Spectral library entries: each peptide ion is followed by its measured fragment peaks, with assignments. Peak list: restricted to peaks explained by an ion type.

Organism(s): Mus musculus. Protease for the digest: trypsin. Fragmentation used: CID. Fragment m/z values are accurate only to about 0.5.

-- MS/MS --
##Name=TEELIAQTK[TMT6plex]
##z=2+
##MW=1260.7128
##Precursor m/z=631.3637
    231.11|2 b2
    360.05|5 b3
    376.26|35 y1
    377.22|2 y1 M+1
    455.23|3 b4-H2O
    473.13|14 b4
    477.29|36 y2
    478.20|3 y2 M+1
    516.37|10 y7^2
    558.32|7 a5
    568.26|8 b5-H2O
    586.22|33 b5
    605.30|31 y3
    606.35|2 y3 M+1
    622.39|100 p-H2O^2
    657.30|23 b6
    676.38|61 y4
    757.29|3 a7
    767.22|3 b7-H2O
    785.27|24 b7
    786.31|1 b7 M+1
    789.37|14 y5
    790.46|1 y5 M+1
    868.28|5 b8-H2O
    886.29|27 b8
    887.41|3 b8 M+1
    902.37|4 y6
    1031.55|2 y7
Estimated confidence: 99%